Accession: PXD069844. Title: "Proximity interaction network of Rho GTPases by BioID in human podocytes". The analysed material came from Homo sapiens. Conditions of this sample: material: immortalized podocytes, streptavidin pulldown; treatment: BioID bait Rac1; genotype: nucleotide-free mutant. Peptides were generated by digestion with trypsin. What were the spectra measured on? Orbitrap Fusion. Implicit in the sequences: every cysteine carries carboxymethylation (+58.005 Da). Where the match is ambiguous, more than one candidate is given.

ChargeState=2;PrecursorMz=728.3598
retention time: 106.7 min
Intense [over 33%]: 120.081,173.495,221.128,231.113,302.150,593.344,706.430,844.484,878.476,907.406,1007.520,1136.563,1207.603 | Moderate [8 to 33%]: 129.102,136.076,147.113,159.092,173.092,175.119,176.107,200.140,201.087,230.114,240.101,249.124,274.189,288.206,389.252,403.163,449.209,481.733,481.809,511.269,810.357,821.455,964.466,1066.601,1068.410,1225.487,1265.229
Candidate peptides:
- FTAEEGDLGFTLR [very strong]
PTMs: none; Molecular formula: C65H98N16O22; Share of listed intensity explained: 65%; Cleavages seen: 10 of 12; Measured neutral mass: 1454.705 Da; Order taken from the database: F1-T2, G9-F10
Peak annotations: y8 = 878.48 | y9 = 1007.52 | y5 = 593.34 | y11 = 1207.60 | b2-H2O = 231.11 | y6 = 706.43 | a2 = 221.13 | immonium F = 120.08 | y10 = 1136.56 | b3-H2O = 302.15 | int. AE = 201.09 | y1 = 175.12 | b2 = 249.12 | int. TA = 173.09 | y7 = 821.46 | y3 = 389.25 | y2 = 288.21 | b4 = 449.21